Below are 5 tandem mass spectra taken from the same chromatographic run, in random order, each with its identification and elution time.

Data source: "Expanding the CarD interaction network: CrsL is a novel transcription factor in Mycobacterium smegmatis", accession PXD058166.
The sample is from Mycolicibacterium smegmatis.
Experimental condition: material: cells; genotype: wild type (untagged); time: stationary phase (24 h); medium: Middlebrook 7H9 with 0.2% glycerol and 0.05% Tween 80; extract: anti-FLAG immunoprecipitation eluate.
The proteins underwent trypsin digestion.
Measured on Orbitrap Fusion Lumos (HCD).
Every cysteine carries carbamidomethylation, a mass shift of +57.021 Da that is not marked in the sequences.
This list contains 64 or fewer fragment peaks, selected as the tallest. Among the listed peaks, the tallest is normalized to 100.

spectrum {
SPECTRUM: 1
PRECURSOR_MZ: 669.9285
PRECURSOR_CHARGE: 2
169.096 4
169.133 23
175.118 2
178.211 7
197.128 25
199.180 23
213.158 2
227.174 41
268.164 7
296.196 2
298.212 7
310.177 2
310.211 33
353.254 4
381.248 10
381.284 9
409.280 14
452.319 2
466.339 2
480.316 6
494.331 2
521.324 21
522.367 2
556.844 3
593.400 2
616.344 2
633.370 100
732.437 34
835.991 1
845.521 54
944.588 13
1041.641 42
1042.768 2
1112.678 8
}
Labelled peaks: 175.118 -> y1 +R, 633.370 -> y5, 732.437 -> y6 +V, 845.521 -> y7 +L, 944.588 -> y8 +V, 1041.641 -> y9 +P, 521.324 -> y9++, 1112.678 -> y10 +A, 556.844 -> y10++, 227.174 -> b2 +LL, 298.212 -> b3 +A, 494.331 -> b5 +PV, 616.344 -> y5-NH3, 199.180 -> a2, 466.339 -> a5, 169.096 -> internal-AP, 169.133 -> internal-PV-CO, 197.128 -> internal-PV, 213.158 -> internal-VL, 268.164 -> internal-APV, 296.196 -> internal-VPV, 310.211 -> internal-PVL, 381.248 -> internal-LAPV, 409.280 -> internal-PVLV
Ranking:
1. LLAPVLVPVVYR, probability 99%
Elution time: 59.8 minutes

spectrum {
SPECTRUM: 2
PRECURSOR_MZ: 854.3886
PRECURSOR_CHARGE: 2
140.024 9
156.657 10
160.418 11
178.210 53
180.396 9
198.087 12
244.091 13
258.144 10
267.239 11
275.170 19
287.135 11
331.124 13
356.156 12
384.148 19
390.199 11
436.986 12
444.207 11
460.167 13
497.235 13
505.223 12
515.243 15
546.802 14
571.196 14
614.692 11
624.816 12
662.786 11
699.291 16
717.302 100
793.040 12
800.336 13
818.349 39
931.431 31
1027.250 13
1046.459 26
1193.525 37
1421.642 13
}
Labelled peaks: 275.170 -> y2 +QK, 390.199 -> y3 +D, 505.223 -> y4 +D, 717.302 -> y6 +PD, 818.349 -> y7 +T, 931.431 -> y8 +L, 1046.459 -> y9 +D, 1193.525 -> y10 +F, 1421.642 -> y12 +DL, 287.135 -> b4, 515.243 -> b6 +DL, 258.144 -> y2-NH3, 699.291 -> y6-H2O, 800.336 -> y7-H2O, 198.087 -> b3-H2O, 384.148 -> b5-H2O, 497.235 -> b6-H2O, 244.091 -> internal-DQ, 331.124 -> internal-SGAD, 571.196 -> internal-PDDDQ
Ranking:
1. ASGADLFDLTPDDDQK, probability 99%
Elution time: 49.4 minutes

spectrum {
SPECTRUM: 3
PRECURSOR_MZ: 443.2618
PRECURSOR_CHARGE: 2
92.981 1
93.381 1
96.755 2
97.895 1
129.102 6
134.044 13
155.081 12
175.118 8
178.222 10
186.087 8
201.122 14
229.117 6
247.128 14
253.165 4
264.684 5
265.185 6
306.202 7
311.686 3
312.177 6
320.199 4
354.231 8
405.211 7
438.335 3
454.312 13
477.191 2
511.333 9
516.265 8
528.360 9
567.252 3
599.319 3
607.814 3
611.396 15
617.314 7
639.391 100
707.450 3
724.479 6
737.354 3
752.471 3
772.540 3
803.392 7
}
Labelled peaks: 134.044 -> y1 +D, 247.128 -> y2 +I, 454.312 -> b4, 511.333 -> b5 +G, 639.391 -> b6 +Q, 320.199 -> b6++, 752.471 -> b7 +I, 229.117 -> y2-H2O, 253.165 -> b2-NH3, 311.686 -> b6-NH3++, 611.396 -> a6, 724.479 -> a7, 186.087 -> internal-GQ
Ranking:
1. LRALGQID, probability 95%
Elution time: 27.7 minutes

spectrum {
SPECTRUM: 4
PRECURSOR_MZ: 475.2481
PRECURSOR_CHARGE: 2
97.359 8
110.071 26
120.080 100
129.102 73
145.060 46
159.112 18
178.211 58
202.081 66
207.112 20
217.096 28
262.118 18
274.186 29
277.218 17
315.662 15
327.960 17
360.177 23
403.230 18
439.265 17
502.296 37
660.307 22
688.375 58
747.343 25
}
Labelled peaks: 274.186 -> y2 +VR, 403.230 -> y3 +E, 502.296 -> y4 +V, 688.375 -> y5 +W, 262.118 -> b2 +FN, 120.080 -> Imm-F
Ranking:
1. FNWVEVR, probability 98%
Elution time: 40.9 minutes

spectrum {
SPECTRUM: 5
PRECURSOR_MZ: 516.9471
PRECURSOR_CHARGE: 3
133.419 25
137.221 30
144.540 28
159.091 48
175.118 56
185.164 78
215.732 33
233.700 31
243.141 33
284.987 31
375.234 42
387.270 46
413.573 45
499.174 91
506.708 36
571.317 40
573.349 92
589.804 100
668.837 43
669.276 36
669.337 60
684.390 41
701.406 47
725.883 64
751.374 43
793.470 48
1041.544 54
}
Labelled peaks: 175.118 -> y1 +R, 387.270 -> y3 +LV, 573.349 -> y4 +W, 701.406 -> y5 +Q, 1041.544 -> y9, 589.804 -> y10++ +H, 668.837 -> y12++ +AS, 751.374 -> b8, 185.164 -> a2, 159.091 -> Imm-W, 669.337 -> y12++ isotope
Ranking:
1. VLASHGDAPQWLVR, probability 99%
Elution time: 34.0 minutes